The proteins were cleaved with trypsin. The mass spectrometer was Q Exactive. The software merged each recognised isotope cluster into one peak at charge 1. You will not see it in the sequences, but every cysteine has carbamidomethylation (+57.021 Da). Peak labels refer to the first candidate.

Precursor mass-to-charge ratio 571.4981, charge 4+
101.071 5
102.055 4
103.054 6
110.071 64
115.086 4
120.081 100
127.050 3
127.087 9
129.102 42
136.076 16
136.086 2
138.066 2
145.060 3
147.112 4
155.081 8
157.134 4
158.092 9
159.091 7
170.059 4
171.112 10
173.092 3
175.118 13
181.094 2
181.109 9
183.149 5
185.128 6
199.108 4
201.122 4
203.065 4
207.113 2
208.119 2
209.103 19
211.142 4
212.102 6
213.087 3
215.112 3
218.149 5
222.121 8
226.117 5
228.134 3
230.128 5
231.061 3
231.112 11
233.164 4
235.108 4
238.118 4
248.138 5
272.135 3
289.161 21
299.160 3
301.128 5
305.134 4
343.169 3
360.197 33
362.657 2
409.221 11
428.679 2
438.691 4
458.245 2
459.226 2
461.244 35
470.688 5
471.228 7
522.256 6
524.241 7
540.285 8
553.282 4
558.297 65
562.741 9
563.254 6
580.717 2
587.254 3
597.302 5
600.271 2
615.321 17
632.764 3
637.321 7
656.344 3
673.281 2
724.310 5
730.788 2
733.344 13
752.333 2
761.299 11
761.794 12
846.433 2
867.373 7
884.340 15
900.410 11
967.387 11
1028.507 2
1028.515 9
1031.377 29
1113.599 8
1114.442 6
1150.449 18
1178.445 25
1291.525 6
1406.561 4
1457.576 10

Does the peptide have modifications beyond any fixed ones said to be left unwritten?
Yes, record oxidation on M8.

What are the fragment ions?
y1 = 175.118, y3 = 289.161, y4 = 360.197, y5 = 461.244, y6 = 558.297, y7 = 615.321, b2 = 209.103, b5 = 587.254, b6 = 724.310, b6²⁺ = 362.657, b7 = 884.340, b8 = 1031.377, b9 = 1178.445, b10 = 1291.525, b11 = 1406.561, b12²⁺ = 761.299, y1-NH3 = 158.092, y2-NH3 = 215.112, y3-NH3 = 272.135, y4-NH3 = 343.169, y5-H2O²⁺ = 222.121, y6-H2O = 540.285, y7-H2O = 597.302, y7-H2O²⁺ = 299.160, b3-H2O = 305.134, b9-CH4SO = 1114.442, b9-H2O²⁺ = 580.717, b12-CH4SO = 1457.576, a2 = 181.109, a9 = 1150.449, int. GP-CO = 127.087, int. GP = 155.081, int. PT-CO = 171.112, int. TA = 173.092, int. PT = 199.108, int. DD-CO = 203.065, int. DD = 231.061, immonium H = 110.071, immonium F = 120.081, immonium Y = 136.076, b12²⁺ isotope = 761.794

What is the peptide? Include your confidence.
HANYTHCM(ox)FLDDFGPTAGGR
Estimated probability: 0.99